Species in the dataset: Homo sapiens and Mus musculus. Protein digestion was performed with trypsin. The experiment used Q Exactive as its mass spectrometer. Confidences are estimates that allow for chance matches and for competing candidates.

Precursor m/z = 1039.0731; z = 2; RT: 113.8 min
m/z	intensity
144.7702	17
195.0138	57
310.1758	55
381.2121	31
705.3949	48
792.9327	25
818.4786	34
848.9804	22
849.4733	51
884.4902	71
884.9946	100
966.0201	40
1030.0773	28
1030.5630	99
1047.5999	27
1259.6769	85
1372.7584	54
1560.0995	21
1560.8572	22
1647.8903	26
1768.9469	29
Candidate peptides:
  KTSLSFLNRPDLPNLAYK (good)
Mods: none; Formula: C95H153N25O27; Intensity explained: 79%; Bonds covered: 8 of 17; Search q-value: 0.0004; Source protein: Palmitoyl-protein thioesterase ABHD10, mitochondrial (ABHD10, Q9NUJ1); Protein's organism: Homo sapiens; Measured neutral mass: 2076.132 Da; Cleavage: one end was not made by the enzyme; Stretches of unproven order: K1-L4, F6-R9, P10-D11, P13-L15
Peak identities: y2 310.1758, y3 381.2121, y6 705.3949, y7 818.4786, b15(2+) 848.9804, b16(2+) 884.4902, b16(2+)+i 884.9946, b17(2+) 966.0201, parent-18(2+) 1030.0773, y9 1030.5630, b9 1047.5999, b11 1259.6769, b12 1372.7584, y13 1560.8572, y14 1647.8903